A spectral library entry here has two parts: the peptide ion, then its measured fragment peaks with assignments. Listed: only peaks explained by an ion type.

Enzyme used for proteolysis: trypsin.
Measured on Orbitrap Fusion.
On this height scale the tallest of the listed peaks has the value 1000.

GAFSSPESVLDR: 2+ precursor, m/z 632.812
120.080	546 [immonium F]
175.118	139 [y1]
276.134	87 [b3]
328.186	98 [int(VLD)]
403.230	81 [y3]
408.216	161 [y7(2+)]
432.189	91 [b5-H2O]
442.727	83 [y8-H2O(2+)]
589.327	103 [y5]
718.371	81 [y6]
815.425	1000 [y7]
902.458	289 [y8]
989.489	411 [y9]
Estimated confidence: near certain

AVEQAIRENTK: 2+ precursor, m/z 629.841
129.102	739 [y1-H2O]
129.111	169 [immonium R]
130.086	278 [y1-NH3]
143.117	742 [a2]
147.112	462 [y1]
171.112	443 [b2]
248.160	191 [y2]
300.154	171 [b3]
480.269	194 [y8(2+)]
536.283	181 [y9-NH3(2+)]
544.788	1000 [y9(2+)]
594.314	291 [y10(2+)]
620.835	436 [prec-H2O(2+)]
621.332	662 [prec-NH3(2+)]
647.339	342 [y5]
760.430	289 [y6]
831.459	371 [y7]
959.524	355 [y8]
1011.531	379 [b9]
1088.565	479 [y9]
1112.575	231 [b10]
Estimated confidence: near certain

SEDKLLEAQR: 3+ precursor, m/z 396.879
175.118	553 [y1]
189.086	497 [a2]
217.081	208 [b2]
303.178	230 [y2]
343.689	1000 [b6(2+)]
357.212	167 [int(DKL)]
374.214	658 [y3]
486.780	143 [y8(2+)]
503.257	850 [y4]
555.277	175 [b5-H2O]
573.287	301 [b5]
616.341	781 [y5]
729.426	512 [y6]
Estimated confidence: near certain

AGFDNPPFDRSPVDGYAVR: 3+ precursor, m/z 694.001
175.119	81 [y1]
391.161	76 [b4]
488.179	63 [b5-NH3]
505.207	38 [b5]
560.304	88 [y10(2+)]
565.311	154 [y5]
680.336	52 [y6]
691.351	60 [y12(2+)]
739.876	352 [y13(2+)]
779.896	93 [y14-NH3(2+)]
788.401	1000 [y14(2+)]
845.425	213 [y15(2+)]
876.458	54 [y8]
902.938	146 [y16(2+)]
Estimated confidence: near certain

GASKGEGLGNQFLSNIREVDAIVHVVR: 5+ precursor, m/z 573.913
171.113	117 [int(GL)]
255.660	278 [y4(2+)]
305.195	191 [y5(2+)]
373.255	284 [y3]
397.254	276 [y7(2+)]
500.249	224 [b11(2+)]
510.313	550 [y4]
530.263	142 [b6]
536.305	876 [y14(3+)]
570.509	189 [prec-NH3(5+)]
570.707	121 [prec-NH3(5+) M+1]
587.279	467 [b7]
609.384	469 [y5]
623.023	1000 [y16(3+)]
646.869	159 [y11(2+)]
682.358	100 [b8-H2O]
700.366	446 [b8]
722.464	157 [y6]
757.384	348 [b9]
760.434	176 [y13(2+)]
793.508	156 [y7]
803.954	981 [y14(2+)]
860.495	628 [y15(2+)]
871.425	185 [b10]
934.029	197 [y16(2+)]
Estimated confidence: near certain

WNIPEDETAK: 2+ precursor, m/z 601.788
129.102	95 [y1-H2O]
130.086	38 [y1-NH3]
147.112	68 [y1]
159.091	189 [immonium W]
200.139	17 [y2-H2O]
218.149	21 [y2]
273.134	17 [a2]
284.103	324 [b2-NH3]
301.129	619 [b2]
319.198	35 [y3]
342.130	35 [int(PED)]
395.185	94 [y7(2+)]
397.188	33 [b3-NH3]
414.213	75 [b3]
448.238	39 [y4]
451.730	28 [y8(2+)]
471.168	21 [int(PEDE)]
563.266	56 [y5]
572.218	26 [int(PEDET)]
593.276	40 [prec-NH3(2+)]
643.260	29 [int(PEDETA)]
692.309	58 [y6]
771.353	38 [y7-H2O]
789.361	1000 [y7]
902.447	191 [y8]
1016.484	66 [y9]
Estimated confidence: near certain